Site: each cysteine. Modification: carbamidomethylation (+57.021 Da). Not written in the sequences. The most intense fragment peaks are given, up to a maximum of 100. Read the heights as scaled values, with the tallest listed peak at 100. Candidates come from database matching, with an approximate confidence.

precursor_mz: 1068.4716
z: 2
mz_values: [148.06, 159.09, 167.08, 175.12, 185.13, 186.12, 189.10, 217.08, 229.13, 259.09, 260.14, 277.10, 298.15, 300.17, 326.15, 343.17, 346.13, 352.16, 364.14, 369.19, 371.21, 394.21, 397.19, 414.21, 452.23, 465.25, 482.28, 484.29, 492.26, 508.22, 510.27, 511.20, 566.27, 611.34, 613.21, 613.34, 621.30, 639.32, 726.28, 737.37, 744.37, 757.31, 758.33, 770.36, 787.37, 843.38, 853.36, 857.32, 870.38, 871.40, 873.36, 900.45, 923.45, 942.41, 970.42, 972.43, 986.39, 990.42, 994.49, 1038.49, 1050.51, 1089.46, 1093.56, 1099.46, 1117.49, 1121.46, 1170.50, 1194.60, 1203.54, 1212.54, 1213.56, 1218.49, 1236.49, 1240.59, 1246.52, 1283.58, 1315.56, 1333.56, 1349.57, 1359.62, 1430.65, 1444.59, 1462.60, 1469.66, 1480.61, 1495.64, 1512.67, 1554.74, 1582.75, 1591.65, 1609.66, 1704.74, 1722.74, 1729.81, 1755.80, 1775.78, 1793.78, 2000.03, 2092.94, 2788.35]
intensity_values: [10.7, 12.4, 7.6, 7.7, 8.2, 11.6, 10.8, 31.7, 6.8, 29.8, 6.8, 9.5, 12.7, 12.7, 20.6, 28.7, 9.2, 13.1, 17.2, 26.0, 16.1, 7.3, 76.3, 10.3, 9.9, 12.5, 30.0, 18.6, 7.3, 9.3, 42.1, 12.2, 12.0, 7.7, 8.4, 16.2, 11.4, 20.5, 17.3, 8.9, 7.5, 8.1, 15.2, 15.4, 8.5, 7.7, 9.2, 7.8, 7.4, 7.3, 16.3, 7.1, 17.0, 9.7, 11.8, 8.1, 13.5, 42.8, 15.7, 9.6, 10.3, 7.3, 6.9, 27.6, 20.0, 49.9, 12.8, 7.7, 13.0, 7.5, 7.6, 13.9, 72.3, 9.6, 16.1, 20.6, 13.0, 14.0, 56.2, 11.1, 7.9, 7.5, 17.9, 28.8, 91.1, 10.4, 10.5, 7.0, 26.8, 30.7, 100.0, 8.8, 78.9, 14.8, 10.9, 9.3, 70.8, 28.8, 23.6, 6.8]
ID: GGGK(carb)ALEMIDMHGGDLFSEE (0.90)
Chemical formula: C89H138N24O33S2
Theoretical neutral mass: 2134.9300 Da
Mass error: -0.6 ppm
Annotation: 1609.66 [y14] | 1480.61 [y13] | 1722.74 [y15] | 397.19 [b5-NH3] | 1236.49 [y11] | 1793.78 [y16] | 1349.57 [y12] | 1121.46 [y10] | 990.42 [y9] | 510.27 [b6-NH3] | 217.08 [internal-SE] | 1591.65 [y14-H2O] | 259.09 [y2-H2O] | 343.17 [b4] | 1283.58 [b12] | 326.15 [b4-NH3] | 639.32 [b7-NH3] | 1462.60 [y13-H2O] | 364.14 [y3] | 770.36 [b8-NH3] | 300.17 [internal-GK(carb)A] | 511.20 [y4] | 1755.80 [b17-NH3] | 148.06 [y1] | 1512.67 [b15] | 1495.64 [b15-NH3] | 414.21 [b5] | 277.10 [y2] | 1775.78 [y16-H2O] | 853.36 [y8] | 1704.74 [y15-H2O] | 787.37 [b8] | 185.13 [internal-AL] | 229.13 [internal-GK(carb)]

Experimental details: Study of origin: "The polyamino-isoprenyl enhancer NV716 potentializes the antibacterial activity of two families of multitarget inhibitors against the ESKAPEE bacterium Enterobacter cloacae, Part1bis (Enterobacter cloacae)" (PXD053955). Organism of origin: Enterobacter cloacae. Conditions of this sample: strain: ATCC 23355; material: cell lysate; extract: streptavidin enrichment of click-labelled proteins. Proteins were proteolysed with trypsin. Acquisition instrument: Q Exactive Plus. Fragment peaks have been charge-reduced to 1+ wherever their charge could be determined.